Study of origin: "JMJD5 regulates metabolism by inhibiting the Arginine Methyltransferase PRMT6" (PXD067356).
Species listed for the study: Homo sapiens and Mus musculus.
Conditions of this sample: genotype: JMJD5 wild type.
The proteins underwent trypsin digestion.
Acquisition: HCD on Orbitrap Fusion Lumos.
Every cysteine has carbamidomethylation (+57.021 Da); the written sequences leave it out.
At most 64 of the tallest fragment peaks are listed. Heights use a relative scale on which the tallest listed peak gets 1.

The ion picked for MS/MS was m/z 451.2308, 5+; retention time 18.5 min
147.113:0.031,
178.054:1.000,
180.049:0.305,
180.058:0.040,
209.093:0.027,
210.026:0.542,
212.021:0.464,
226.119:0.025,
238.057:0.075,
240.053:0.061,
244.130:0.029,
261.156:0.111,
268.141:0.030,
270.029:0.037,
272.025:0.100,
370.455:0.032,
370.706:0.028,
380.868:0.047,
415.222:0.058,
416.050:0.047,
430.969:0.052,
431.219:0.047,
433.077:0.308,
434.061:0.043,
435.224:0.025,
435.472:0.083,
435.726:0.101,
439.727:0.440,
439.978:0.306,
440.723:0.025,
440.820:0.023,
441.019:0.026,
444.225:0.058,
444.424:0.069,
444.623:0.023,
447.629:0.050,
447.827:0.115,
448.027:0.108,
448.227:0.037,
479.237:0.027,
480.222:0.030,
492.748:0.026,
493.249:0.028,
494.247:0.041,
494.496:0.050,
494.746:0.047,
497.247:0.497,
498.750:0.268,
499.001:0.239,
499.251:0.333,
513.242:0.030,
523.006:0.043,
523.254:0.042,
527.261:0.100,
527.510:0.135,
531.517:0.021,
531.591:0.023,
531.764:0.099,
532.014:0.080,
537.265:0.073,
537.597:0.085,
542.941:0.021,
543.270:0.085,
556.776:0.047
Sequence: QRPDGRSVSESLRRDHDNK [highly likely]
Mods: none
Molecular formula: C89H150N36O33
Precursor mass error: +0.5 ppm
Cleavages seen: 5 of 18
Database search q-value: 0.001
Precursor neutral mass: 2251.118 Da
Stretches of unproven order: Q1-D4, G5-E10, S11-D15, H16-D17
Peak annotations: 147.113 -> y1+, 244.130 -> y2-NH3+, 261.156 -> y2+, 268.141 -> b2-NH3+, 380.868 -> y9+++, 447.629 -> precursor-H2O^5, 447.827 -> precursor-NH3^5, 448.027 -> precursor-NH3^5 M+1, 448.227 -> precursor-NH3^5 M+2, 479.237 -> b4-H2O+, 480.222 -> b4-NH3+, 497.247 -> b4+, 513.242 -> y4+, 556.776 -> b10++